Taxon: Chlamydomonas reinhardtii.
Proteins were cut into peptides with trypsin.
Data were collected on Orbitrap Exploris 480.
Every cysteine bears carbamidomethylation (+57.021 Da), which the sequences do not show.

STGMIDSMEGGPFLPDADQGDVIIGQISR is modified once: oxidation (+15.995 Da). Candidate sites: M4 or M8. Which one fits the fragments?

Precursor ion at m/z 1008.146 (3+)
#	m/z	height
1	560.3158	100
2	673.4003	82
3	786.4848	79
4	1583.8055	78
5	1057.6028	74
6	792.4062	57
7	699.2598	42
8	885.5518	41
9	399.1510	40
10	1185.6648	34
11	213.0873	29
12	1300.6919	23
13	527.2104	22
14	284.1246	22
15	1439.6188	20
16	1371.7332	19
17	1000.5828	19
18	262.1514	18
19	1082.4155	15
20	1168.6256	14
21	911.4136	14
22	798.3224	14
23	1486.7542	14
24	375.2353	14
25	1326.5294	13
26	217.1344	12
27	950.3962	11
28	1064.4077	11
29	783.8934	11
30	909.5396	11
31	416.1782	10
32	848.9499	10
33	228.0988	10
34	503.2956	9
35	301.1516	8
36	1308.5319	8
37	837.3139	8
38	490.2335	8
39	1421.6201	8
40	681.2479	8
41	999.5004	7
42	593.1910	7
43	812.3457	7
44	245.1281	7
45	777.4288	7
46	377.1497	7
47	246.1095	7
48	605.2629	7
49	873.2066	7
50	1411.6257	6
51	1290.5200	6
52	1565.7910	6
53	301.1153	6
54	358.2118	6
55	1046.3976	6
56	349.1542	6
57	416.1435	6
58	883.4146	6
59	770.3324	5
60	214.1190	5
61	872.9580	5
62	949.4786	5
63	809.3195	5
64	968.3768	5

Localized to M8: STGMIDSM[Oxidation]EGGPFLPDADQGDVIIGQISR. M8, not M4, is consistent with b4 at 377.1497, b5 at 490.2335 and b6 at 605.2629.

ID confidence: firm
Ion assignments: {"internal PD": 213.0873, "b3-H2O": 228.0988, "y2-NH3": 245.1281, "b3": 246.1095, "y2": 262.1514, "internal PDA": 284.1246, "internal DQG": 301.1153, "a4": 349.1542, "y3-NH3": 358.2118, "y3": 375.2353, "b4": 377.1497, "internal PDAD": 399.1510, "internal DQGD": 416.1435, "b5": 490.2335, "y4": 503.2956, "internal PDADQ": 527.2104, "y5": 560.3158, "b6": 605.2629, "y6": 673.4003, "y15-NH3(2+)": 783.8934, "y7": 786.4848, "y15(2+)": 792.4062, "y16(2+)": 848.9499, "y8": 885.5518, "b9": 968.3768, "y9": 1000.5828, "y10": 1057.6028, "b11-H2O": 1064.4077, "b11": 1082.4155, "y11-NH3": 1168.6256, "y11": 1185.6648, "y12": 1300.6919, "b13-H2O": 1308.5319, "b13": 1326.5294, "y13": 1371.7332, "a14": 1411.6257, "b14-H2O": 1421.6201, "b14": 1439.6188, "y14": 1486.7542, "y15-H2O": 1565.7910, "y15": 1583.8055}